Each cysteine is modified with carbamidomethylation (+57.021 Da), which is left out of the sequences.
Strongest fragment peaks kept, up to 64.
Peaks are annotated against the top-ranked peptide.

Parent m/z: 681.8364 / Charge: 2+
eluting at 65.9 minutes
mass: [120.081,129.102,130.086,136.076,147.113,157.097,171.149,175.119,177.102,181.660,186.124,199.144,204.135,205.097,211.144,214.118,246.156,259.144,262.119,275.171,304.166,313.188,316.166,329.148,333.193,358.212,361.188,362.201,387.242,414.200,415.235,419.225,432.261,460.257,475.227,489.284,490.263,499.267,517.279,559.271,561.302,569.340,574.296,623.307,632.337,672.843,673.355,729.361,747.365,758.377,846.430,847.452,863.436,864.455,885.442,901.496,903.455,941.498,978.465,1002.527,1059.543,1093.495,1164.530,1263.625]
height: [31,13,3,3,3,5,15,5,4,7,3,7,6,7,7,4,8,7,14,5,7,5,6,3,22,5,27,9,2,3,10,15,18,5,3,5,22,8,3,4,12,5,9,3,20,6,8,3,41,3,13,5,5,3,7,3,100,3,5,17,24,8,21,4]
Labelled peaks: y1 (175.119) | y2 (246.156) | y3 (361.188) | y4 (475.227) | y5 (574.296) | y6 (673.355) | y7 (863.436) | y8 (978.465) | y9 (1093.495) | y10 (1164.530) | b2 (199.144) | a2 (171.149)
Ranked matches:
1) VVADDW[+3.9949]VVNDAR (90%)
Precursor mass error: +0.5 ppm | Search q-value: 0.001

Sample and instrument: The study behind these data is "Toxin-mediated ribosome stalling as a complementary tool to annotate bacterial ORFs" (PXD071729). The sample derives from Mycobacterium tuberculosis H37Rv. Protein digestion was performed with trypsin. These spectra were measured on Orbitrap Eclipse.